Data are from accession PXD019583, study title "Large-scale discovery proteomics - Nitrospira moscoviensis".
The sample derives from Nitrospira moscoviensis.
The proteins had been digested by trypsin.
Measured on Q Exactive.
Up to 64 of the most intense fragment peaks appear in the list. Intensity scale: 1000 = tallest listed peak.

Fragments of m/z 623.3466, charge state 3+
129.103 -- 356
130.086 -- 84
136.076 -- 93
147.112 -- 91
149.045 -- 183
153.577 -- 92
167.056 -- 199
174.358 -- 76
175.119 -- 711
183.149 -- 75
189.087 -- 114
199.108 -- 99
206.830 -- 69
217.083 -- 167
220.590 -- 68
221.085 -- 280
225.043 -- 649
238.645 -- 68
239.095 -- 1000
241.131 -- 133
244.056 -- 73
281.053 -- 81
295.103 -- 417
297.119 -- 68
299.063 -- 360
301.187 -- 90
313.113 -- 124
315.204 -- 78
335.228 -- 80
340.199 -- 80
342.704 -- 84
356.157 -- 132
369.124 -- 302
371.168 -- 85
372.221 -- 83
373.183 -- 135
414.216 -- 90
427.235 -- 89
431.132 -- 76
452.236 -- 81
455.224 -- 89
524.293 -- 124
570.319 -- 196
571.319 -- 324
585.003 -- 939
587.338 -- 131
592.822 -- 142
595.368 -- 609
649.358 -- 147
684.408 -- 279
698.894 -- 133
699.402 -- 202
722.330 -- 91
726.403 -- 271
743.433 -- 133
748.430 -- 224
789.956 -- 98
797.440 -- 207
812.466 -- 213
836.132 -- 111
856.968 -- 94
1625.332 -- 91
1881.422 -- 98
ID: DTRVVIQGGQAGVNAARR
How sure: very high, 99%
Modified residues: none
Elemental formula: C76H134N30O25
Calculated monoisotopic mass: 1867.0136 Da
Explained intensity: 42%
Backbone bonds with an ion: 10 of 17
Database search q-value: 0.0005
From protein: ATP citrate lyase, alpha subunit (aclA, A0A0K2G940)
Observed mass: 1867.018 Da
Residues whose order the peaks leave open: G8-A11, G12-V13, N14-R17
What each peak is: [(175.119, "y1"), (189.087, "a2"), (217.083, "b2"), (342.704, "b6(2+)"), (356.157, "b3-NH3"), (371.168, "int. QGGQ"), (372.221, "y7(2+)"), (373.183, "b3"), (455.224, "b4-NH3"), (570.319, "y5-NH3"), (571.319, "b5"), (585.003, "y17(3+)"), (587.338, "y5"), (592.822, "y12(2+)"), (649.358, "y13(2+)"), (684.408, "b6"), (698.894, "y14(2+)"), (699.402, "y14(2+) isotope"), (726.403, "y7-NH3"), (743.433, "y7"), (748.430, "y15(2+)"), (797.440, "y8-NH3"), (812.466, "b7")]